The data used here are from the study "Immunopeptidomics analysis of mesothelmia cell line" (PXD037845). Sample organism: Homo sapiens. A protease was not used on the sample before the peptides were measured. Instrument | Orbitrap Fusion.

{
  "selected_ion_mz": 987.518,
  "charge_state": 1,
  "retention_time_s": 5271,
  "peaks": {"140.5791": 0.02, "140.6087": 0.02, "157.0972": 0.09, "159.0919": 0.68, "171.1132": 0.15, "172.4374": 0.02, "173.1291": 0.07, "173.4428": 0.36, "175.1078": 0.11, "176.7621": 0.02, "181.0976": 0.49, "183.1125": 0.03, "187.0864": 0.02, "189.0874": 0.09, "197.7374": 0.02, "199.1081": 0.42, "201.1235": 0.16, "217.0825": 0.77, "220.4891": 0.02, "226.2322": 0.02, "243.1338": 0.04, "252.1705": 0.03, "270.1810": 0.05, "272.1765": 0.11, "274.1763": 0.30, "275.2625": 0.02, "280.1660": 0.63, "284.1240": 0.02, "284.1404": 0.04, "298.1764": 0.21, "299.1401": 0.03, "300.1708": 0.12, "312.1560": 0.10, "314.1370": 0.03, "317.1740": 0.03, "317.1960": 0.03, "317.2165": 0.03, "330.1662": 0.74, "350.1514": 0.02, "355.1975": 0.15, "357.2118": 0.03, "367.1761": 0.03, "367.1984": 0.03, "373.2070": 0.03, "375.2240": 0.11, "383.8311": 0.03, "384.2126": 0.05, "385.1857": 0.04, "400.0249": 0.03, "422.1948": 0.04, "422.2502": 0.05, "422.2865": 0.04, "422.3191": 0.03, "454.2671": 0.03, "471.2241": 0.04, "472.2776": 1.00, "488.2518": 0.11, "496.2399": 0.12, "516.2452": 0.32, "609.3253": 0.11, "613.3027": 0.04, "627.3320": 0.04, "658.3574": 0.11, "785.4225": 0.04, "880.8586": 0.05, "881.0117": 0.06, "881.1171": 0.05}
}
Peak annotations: {"472.28": "y5", "217.08": "b2", "330.17": "b3", "159.09": "imm(W)", "280.17": "internal PTV-H2O", "181.10": "internal PT-H2O", "199.11": "internal PT", "516.25": "b4", "274.18": "y3", "298.18": "internal PTV", "201.12": "internal TV", "355.20": "internal PTVG", "171.11": "internal PT-CO", "300.17": "internal LW", "658.36": "y6", "175.11": "y2", "272.18": "internal LW-CO", "375.22": "y4", "488.25": "a4", "189.09": "a2", "157.10": "y2-H2O", "173.13": "internal TV-CO", "243.13": "internal EL", "284.14": "internal WP", "613.30": "b5", "385.19": "internal WPT", "183.11": "internal TV-H2O", "367.18": "internal WPT-H2O", "454.27": "y5-H2O", "357.21": "y4-H2O"}
Sequence: SELWPTVGV
Confidence in the match: 0.99
Chemical formula: C46H70N10O14
Calculated mass: 986.5073 Da
Share of listed intensity explained: 81%
Bonds covered: 6 of 8
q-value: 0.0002
Protein: A disintegrin and metalloproteinase with thrombospondin motifs 7 (ADAMTS7, Q9UKP4)
Protein positions: 1281-1289
Organism: Homo sapiens
Precursor neutral mass: 986.511 Da
Order taken from the database: S1-E2, G8-V9